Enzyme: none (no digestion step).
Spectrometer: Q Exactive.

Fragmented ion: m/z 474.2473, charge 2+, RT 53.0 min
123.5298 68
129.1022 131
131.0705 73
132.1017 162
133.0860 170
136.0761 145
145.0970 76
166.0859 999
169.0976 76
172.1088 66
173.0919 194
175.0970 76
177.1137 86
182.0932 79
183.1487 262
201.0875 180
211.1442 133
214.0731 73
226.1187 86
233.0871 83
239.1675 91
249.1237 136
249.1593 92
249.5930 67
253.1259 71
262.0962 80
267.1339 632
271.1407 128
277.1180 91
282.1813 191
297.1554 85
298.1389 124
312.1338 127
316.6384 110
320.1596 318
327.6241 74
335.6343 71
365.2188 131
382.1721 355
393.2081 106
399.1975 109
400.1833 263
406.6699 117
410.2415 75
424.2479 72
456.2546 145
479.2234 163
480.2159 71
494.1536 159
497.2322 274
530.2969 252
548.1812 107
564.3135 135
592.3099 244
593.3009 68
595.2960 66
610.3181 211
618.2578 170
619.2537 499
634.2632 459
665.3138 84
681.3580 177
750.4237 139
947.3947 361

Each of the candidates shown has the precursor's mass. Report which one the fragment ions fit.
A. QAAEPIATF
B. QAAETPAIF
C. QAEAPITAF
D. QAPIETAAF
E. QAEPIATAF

A
Matches (b and y ions) = 7 for A, 3 for B, 4 for C, 3 for D and 2 for E.

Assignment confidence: 99%
Fragment matches:
y1	166.0859
y2	267.1339
b4-18	382.1721
y3-18	320.1596
b5	497.2322
b4	400.1833
int. PI-28	183.1487
y5-18	530.2969
b6-18	592.3099
b6	610.3181
int. AT	173.0919
int. PIA	282.1813
int. AE	201.0875
b7	681.3580
b5-18	479.2234
y2-18	249.1237
int. PI	211.1442
b3	271.1407
int. AEP	298.1389
b2-18	182.0932
int. AT-28	145.0970
b5-17	480.2159
b3-18	253.1259
b6-17	593.3009
a2	172.1088